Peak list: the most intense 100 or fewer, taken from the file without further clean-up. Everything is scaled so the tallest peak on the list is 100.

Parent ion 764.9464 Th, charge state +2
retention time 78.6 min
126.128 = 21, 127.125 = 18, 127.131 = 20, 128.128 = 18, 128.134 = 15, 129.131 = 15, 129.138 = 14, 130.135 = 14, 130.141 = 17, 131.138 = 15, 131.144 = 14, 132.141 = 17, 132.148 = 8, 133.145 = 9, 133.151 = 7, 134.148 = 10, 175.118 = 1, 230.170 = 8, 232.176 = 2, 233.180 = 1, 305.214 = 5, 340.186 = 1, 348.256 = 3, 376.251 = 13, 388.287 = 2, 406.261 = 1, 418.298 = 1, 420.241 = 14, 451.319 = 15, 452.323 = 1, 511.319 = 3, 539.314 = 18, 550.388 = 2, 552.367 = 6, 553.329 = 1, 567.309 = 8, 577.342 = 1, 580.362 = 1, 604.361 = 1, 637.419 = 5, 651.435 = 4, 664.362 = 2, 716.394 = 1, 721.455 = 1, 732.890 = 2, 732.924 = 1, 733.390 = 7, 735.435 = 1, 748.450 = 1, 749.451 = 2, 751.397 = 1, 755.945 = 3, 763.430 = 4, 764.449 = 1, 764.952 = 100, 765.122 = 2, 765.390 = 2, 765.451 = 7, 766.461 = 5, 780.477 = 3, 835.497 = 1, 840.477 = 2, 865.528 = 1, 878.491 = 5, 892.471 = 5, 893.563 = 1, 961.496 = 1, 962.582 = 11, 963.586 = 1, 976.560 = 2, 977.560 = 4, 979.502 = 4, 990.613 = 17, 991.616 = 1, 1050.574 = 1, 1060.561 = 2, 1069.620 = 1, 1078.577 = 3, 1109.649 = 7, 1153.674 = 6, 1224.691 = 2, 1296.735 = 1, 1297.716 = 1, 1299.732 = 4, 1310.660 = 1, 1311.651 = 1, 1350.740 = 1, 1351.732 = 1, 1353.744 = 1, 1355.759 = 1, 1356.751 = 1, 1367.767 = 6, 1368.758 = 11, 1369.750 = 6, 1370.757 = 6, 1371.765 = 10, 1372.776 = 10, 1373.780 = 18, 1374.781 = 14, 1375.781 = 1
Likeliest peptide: [TMTpro]-DFPVESVK[TMTpro], 99%
Modified residues: a TMTpro tag on the N-terminus and a TMTpro tag on K8; Error: -0.7 ppm; Backbone bonds with an ion: 6 of 7; Taxon: Homo sapiens; Order not shown by the fragments: V4-E5
Explained peaks: 126.13 reporter ion, 127.13 reporter ion, 127.13 reporter ion, 128.13 reporter ion, 128.13 reporter ion, 129.13 reporter ion, 129.14 reporter ion, 130.14 reporter ion, 130.14 reporter ion, 131.14 reporter ion, 131.14 reporter ion, 132.14 reporter ion, 132.15 reporter ion, 133.15 reporter ion, 133.15 reporter ion, 134.15 reporter ion, 305.21 cleaved tag, 420.24 b1, 451.32 y1, 452.32 y1 13C, 539.31 a2, 550.39 y2, 567.31 b2, 637.42 y3, 664.36 b3, 748.45 y4-H2O, 755.95 precursor-H2O^2, 865.53 y5, 892.47 b5, 961.50 b6-H2O, 962.58 y6, 963.59 y6 13C, 979.50 b6, 1050.57 a7, 1060.56 b7-H2O, 1078.58 b7, 1109.65 y7
Another precursor seems to contribute: [TMTpro]-AYPLEVTK[TMTpro] (2+), giving 552.37 y2, 651.44 y3, 749.45 b4, 780.48 y4, 878.49 b5, 893.56 y5, 977.56 b6, 990.61 y6, 1153.67 y7

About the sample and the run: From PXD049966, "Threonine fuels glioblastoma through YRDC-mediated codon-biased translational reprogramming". Sample species: Homo sapiens. The study asks how threonine and the tRNA t6A-modifying enzyme YRDC support elevated translation in glioblastoma stem cells. Proteomes of patient-derived glioblastoma stem cells grown in control or threonine-altered medium were compared using multiplexed TMTpro labelling. Cell pellets lysed in NP-40 buffer with protease and phosphatase inhibitors; 50 µg protein trypsin-digested, TMTpro labelled, fractionated, and analysed on an Orbitrap Fusion Lumos with MS2 acquisition. Digestion: trypsin. Fragmentation: HCD; instrument: Orbitrap Fusion Lumos.